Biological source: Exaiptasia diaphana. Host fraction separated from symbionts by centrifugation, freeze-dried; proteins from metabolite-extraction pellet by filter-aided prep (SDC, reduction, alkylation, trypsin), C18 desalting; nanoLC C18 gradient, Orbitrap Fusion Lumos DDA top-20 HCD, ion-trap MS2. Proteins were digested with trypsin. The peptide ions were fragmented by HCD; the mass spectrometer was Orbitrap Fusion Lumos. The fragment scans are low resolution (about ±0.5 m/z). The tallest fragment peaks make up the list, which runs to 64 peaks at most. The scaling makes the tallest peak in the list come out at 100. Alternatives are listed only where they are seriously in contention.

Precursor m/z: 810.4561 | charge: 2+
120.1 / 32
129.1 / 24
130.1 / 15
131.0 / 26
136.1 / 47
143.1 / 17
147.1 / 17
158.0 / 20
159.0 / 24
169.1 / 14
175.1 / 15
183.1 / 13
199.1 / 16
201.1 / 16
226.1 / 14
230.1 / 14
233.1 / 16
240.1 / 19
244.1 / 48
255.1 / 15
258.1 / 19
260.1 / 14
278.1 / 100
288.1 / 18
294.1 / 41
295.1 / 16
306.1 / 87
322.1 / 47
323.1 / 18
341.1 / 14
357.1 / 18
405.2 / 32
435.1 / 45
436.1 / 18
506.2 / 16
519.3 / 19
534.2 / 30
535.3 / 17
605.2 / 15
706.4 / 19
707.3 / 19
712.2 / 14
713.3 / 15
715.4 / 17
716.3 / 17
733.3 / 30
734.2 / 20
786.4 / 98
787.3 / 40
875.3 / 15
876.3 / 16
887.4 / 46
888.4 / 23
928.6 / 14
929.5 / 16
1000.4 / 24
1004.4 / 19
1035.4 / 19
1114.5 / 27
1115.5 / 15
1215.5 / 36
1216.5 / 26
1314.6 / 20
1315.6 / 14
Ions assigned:
ion	m/z
y1 +K	147.1
y5	519.3
y8 +PGI	786.4
y9 +T	887.4
y10 +L	1000.4
y11 +N	1114.5
y12 +T	1215.5
y13 +V	1314.6
b1 +(cam)-T	159.0
b2 +F	306.1
b3 +V	405.2
b4 +T	506.2
b6 +NL	733.3
b2-H2O	288.1
a1	131.0
a2	278.1
imm. F	120.1
y8 iso1	787.3
y9 iso1	888.4
y11 iso1	1115.5
y12 iso1	1216.5
y13 iso1	1315.6
Possible peptides:
  (cam)-TFVTNLTPGITSLAK - 0.80
Observed mass: 1618.898 Da